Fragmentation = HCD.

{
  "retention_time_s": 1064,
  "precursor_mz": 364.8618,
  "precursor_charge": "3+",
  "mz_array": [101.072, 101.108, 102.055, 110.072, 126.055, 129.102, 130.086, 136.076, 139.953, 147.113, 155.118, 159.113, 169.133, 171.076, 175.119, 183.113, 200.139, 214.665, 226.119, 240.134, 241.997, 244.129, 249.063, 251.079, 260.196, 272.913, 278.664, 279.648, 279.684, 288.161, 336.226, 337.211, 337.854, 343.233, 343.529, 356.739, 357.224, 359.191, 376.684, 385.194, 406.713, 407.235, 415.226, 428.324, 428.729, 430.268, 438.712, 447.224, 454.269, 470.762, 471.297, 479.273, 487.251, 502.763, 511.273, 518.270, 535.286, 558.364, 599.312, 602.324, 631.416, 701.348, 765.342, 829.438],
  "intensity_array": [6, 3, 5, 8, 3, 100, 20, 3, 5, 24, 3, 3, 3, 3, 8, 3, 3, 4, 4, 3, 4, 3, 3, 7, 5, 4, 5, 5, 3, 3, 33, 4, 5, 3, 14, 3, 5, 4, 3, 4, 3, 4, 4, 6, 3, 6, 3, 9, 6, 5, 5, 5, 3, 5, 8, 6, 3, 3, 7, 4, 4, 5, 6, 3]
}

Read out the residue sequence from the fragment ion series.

The precursor at m/z 364.8618, charge 3+, has a neutral mass of 1091.564 Da.

y ions: C-terminus first, starting mass water plus a proton (19.018):
y1 147.113: +128.095 = K
y2 260.196: +113.083 = L/I
y3 407.235: +147.039 = M(+15.99)
y4 535.286: +128.051 = Q
y6 765.342: +230.056 = perhaps D + D
From the final y ion to the full peptide (MH+): 327.23 = an unassigned stretch

Partial sequence: (327.23 Da)(230.056 Da)QM[Oxidation]LK. Read L as L or I.

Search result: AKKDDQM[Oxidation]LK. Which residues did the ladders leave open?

The gap of 327.23 is AKK, calculated 327.227.
The gap of 230.056 is DD, calculated 230.054.
The peptide's calculated mass is 1091.564 Da.

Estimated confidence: 99%
Marked peaks: Imm-Q (101.072), Imm-K (101.108), y1-H2O (129.102), y1-NH3 (130.086), y1 (147.113), b2-NH3 (183.113), b2 (200.139), y2 (260.196), b5²⁺ (279.648), y3-CH4SO (343.233), precursor-CH4SO³⁺ (343.529), precursor-NH3³⁺ (359.191), y3 (407.235), y7-CH4SO²⁺ (415.226), y7-NH3²⁺ (438.712), y7²⁺ (447.224), y8-CH4SO²⁺ (479.273), internal KKDD (487.251), y8-NH3²⁺ (502.763), y8²⁺ (511.273), y4-NH3 (518.270), y4 (535.286), y6-CH4SO (701.348), y6 (765.342), y7-CH4SO (829.438)